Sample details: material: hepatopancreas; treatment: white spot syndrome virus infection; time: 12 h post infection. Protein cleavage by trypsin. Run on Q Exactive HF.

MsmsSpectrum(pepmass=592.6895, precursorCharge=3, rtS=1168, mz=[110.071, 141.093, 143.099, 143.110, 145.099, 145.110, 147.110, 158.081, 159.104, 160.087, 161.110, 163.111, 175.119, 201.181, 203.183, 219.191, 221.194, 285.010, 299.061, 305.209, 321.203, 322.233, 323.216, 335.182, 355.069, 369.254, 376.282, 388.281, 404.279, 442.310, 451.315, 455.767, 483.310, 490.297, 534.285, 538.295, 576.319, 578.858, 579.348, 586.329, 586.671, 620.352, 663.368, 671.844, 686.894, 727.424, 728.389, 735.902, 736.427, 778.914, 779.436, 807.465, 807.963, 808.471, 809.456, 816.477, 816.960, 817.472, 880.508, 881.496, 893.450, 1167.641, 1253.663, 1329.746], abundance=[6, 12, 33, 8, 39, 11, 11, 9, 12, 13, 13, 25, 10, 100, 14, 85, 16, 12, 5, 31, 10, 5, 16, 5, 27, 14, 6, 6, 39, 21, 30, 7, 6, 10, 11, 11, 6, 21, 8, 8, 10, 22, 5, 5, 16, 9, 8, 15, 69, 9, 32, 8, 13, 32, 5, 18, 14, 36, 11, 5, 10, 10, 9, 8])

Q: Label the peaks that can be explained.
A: whole tag 305.209, a1 376.282, b1 404.279, y2^2+ 442.310, y1 451.315, y5^2+ 578.858, b3 620.352, y7^2+ 686.894, b6 893.450

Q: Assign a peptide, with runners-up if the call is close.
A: [iTRAQ8plex]-VTDGTDK[iTRAQ8plex]K[iTRAQ8plex]
ID confidence: strong, 95%

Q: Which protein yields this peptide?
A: Uncharacterized protein (C7M84_011138, A0A3R7PFY4), residues 49 to 56.